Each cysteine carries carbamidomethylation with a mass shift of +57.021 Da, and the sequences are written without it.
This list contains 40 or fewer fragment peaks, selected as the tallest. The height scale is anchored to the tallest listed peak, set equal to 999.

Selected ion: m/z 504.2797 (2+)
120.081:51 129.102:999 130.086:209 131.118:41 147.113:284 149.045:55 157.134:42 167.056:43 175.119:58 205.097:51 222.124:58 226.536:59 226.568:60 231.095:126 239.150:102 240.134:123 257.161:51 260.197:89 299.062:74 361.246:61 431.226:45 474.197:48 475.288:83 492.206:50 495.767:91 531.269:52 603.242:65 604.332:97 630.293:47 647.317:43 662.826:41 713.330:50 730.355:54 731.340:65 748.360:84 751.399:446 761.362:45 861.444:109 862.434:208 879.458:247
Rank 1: KQFENTLK
Probability: 99%
Mods: none | Formula: C45H74N12O14 | Precursor error: +0.1 ppm | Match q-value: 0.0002 | Protein's organism: Fervidobacterium changbaicum | Neutral mass: 1006.545 Da | Order taken from the database: none
Marked peaks:
120.081 51 F immonium
129.102 999 y1-18
130.086 209 y1-17
131.118 41 unknown
147.113 284 y1
149.045 55 unknown
157.134 42 unknown
167.056 43 unknown
175.119 58 unknown
205.097 51 unknown
222.124 58 unknown
226.536 59 unknown
226.568 60 unknown
231.095 126 unknown
239.150 102 b2-18
240.134 123 b2-17
257.161 51 b2
260.197 89 y2
299.062 74 unknown
361.246 61 y3
431.226 45 b7^2
474.197 48 unknown
475.288 83 y4
492.206 50 int(FENT)
495.767 91 precursor-17^2
531.269 52 unknown
603.242 65 unknown
604.332 97 y5
630.293 47 b5-17
647.317 43 b5
662.826 41 unknown
713.330 50 unknown
730.355 54 b6-18
731.340 65 b6-17
748.360 84 b6
751.399 446 y6
761.362 45 unknown
861.444 109 b7
862.434 208 y7-17
879.458 247 y7

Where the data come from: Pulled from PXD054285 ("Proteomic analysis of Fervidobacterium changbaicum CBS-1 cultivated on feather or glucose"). Biological source: Fervidobacterium changbaicum. Recorded for this sample: strain: CBS-1; genome: CP026721. Enzyme: trypsin. Instrument used: Orbitrap Exploris 480.